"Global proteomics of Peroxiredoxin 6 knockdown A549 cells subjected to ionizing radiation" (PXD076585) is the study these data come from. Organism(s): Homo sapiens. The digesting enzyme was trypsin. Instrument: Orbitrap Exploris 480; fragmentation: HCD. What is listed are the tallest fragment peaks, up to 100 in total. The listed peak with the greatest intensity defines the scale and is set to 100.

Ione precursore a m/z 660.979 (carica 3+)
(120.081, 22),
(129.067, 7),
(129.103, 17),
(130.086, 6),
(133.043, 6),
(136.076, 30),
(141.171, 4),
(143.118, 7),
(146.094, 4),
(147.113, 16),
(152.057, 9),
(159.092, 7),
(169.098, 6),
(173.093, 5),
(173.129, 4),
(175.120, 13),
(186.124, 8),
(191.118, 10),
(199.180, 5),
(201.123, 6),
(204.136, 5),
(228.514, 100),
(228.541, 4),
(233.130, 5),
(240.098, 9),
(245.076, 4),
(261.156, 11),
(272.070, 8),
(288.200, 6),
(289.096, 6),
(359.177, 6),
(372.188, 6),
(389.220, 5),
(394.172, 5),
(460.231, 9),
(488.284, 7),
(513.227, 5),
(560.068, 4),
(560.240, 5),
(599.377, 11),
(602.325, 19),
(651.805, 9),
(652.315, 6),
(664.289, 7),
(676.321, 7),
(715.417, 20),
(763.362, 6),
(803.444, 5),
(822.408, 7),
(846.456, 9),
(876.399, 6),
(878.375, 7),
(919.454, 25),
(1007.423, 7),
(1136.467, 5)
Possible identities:
1. [Carbamidomethyl]-MSMKEVDEQMLNVQNK: unlikely, 20%
2. MSMK[Carbamidomethyl]EVDEQMLNVQNK: unlikely, 20%
3. MSM[Carbamidomethyl]KEVDEQMLNVQNK: unlikely, 15%
4. MSMKE[Carbamidomethyl]VDEQMLNVQNK: unlikely, 10%
The doubt is over which residue is modified.
Measured neutral mass: 1979.915 Da
Ion assignments, assuming the first: [(129.103, "y1-H2O"), (130.086, "y1-NH3"), (147.113, "y1"), (261.156, "y2"), (359.177, "int. MLN"), (372.188, "y3-NH3"), (389.220, "y3"), (488.284, "y4"), (602.325, "y5"), (664.289, "b5"), (715.417, "y6"), (763.362, "b6"), (846.456, "y7"), (878.375, "b7"), (1007.423, "b8")]